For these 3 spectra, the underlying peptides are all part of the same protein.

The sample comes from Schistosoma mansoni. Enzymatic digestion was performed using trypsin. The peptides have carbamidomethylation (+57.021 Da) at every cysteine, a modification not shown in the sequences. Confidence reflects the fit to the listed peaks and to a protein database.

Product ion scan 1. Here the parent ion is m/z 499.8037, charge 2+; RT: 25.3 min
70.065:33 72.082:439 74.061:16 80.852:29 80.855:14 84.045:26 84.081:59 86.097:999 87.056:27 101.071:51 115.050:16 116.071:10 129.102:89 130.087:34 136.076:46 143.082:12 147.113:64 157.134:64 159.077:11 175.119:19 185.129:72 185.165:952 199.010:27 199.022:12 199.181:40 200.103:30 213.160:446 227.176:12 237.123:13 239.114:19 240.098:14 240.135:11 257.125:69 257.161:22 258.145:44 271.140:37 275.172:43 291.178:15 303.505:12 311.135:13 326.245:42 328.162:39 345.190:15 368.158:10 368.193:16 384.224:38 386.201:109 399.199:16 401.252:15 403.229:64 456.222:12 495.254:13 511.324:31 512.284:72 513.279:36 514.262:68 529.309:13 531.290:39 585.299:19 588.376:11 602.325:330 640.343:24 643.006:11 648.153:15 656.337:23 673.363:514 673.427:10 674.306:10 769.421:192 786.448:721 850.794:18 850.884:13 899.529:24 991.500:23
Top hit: VILAAQQQK
Confidence in the match: very high
Ion assignments:
72.082,imm V
84.045,imm Q-NH3
84.081,imm K-NH3
86.097,imm L/I
101.071,imm Q
129.102,y1-H2O
130.087,y1-NH3
143.082,AA internal
147.113,y1
157.134,LA-CO internal
185.129,LA internal
185.165,a2
199.181,IL-CO internal
200.103,AQ internal
213.160,b2
227.176,IL internal
257.125,QQ internal
257.161,y2-H2O
258.145,y2-NH3
271.140,AAQ internal
275.172,y2
326.245,b3
328.162,AQQ internal
384.224,LAAQ internal
386.201,y3-NH3
399.199,AAQQ internal
403.229,y3
456.222,AQQQ internal
513.279,y4-H2O
514.262,y4-NH3
531.290,y4
585.299,y5-NH3
602.325,y5
656.337,y6-NH3
673.363,y6
769.421,y7-NH3
786.448,y7
899.529,y8

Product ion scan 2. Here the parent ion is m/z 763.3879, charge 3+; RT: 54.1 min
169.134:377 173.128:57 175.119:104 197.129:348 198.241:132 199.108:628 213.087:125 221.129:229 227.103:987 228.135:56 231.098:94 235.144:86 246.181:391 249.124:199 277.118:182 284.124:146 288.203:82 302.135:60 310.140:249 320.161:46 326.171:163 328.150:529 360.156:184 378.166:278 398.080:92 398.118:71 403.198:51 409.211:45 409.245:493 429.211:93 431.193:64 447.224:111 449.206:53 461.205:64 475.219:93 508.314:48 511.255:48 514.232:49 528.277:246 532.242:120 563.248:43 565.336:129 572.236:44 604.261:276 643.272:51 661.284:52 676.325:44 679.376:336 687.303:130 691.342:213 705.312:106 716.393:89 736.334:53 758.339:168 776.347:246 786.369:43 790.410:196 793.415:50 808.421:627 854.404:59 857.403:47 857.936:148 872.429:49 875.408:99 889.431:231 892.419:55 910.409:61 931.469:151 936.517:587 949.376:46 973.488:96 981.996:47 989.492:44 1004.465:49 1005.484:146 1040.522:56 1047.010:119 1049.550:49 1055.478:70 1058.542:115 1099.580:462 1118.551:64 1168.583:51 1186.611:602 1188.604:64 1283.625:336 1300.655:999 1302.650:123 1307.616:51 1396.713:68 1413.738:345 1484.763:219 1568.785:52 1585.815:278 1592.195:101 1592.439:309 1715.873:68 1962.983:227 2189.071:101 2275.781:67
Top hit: VPETFETALNSYKENGVYVK
Confidence in the match: very high
Ion assignments:
169.134,a2
197.129,b2
199.108,PE-CO internal
213.087,ET-H2O internal
221.129,TF-CO internal
227.103,PE internal
228.135,LN internal
231.098,ET internal
246.181,y2
249.124,TF internal
277.118,FE internal
284.124,ETA-H2O internal
302.135,ETA internal
310.140,PET-H2O internal
320.161,GVY internal
326.171,b3
328.150,PET internal
360.156,ETF-H2O internal
378.166,ETF internal
409.211,b4-H2O
409.245,y3
429.211,KENG internal
449.206,FETA internal
475.219,PETF internal
508.314,y4
565.336,y5
604.261,PETFE internal
679.376,y6
705.312,PETFET internal
786.369,b7-H2O
790.410,y7-H2O
793.415,y14^2+
808.421,y7
857.403,b8-H2O
857.936,y15^2+
875.408,b8
931.469,y16^2+
936.517,y8
973.488,y17-NH3^2+
981.996,y17^2+
1099.580,y9
1186.611,y10
1283.625,y11-NH3
1300.655,y11
1396.713,y12-NH3
1413.738,y12
1484.763,y13
1568.785,y14-NH3
1585.815,y14
1962.983,y17
2189.071,y19

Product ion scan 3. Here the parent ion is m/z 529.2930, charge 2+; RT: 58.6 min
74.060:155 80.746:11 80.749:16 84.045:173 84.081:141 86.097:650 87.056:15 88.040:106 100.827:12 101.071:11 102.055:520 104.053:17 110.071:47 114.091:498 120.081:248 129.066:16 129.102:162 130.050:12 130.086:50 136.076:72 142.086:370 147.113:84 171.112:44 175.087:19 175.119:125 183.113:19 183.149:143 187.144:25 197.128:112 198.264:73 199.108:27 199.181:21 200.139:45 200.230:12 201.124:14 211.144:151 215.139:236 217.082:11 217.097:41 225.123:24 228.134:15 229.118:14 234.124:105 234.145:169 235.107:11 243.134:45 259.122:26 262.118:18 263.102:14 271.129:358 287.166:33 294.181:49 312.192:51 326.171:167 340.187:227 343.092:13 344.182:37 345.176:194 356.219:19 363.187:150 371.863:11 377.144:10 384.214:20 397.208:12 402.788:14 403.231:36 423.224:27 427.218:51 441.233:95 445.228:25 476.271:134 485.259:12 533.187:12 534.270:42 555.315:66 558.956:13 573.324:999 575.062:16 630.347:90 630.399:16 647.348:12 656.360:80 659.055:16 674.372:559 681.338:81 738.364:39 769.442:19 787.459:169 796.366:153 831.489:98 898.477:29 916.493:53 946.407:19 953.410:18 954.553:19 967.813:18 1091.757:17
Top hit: [Acetyl]-VEITPLESK
Confidence in the match: very high
Ion assignments:
74.060,imm T
84.045,imm E-H2O
84.081,imm K-NH3
86.097,imm L/I
102.055,imm E
114.091,a1
129.102,y1-H2O
130.086,y1-NH3
142.086,b1
147.113,y1
171.112,TP-CO internal
183.149,PL-CO internal
187.144,IT-CO internal
197.128,IT-H2O internal
199.108,TP internal
211.144,PL internal
215.139,IT internal
217.082,ES internal
234.145,y2
243.134,a2
271.129,b2
287.166,y5^2+
294.181,ITP-H2O internal
312.192,ITP internal
326.171,EIT-H2O internal
340.187,PLE internal
344.182,EIT internal
345.176,y3-H2O
356.219,a3
363.187,y3
384.214,b3
427.218,PLES internal
441.233,EITP internal
476.271,y4
485.259,b4
555.315,y5-H2O
573.324,y5
656.360,y6-H2O
674.372,y6
769.442,y7-H2O
787.459,y7
916.493,y8
Likely co-fragmented peptide: NFDFMLDR [z=2] - y1 175.119, b2 262.118, b3 377.144, y3 403.231, y4 534.270, y5 681.338, y6 796.366

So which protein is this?
Lupus la ribonucleoprotein, putative (C4QIH2).

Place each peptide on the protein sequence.
VEITPLESK (2-10), VPETFETALNSYKENGVYVK (89-108), VILAAQQQK (342-350).

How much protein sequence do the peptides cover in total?
Together they cover 38 out of 372 residues (10%).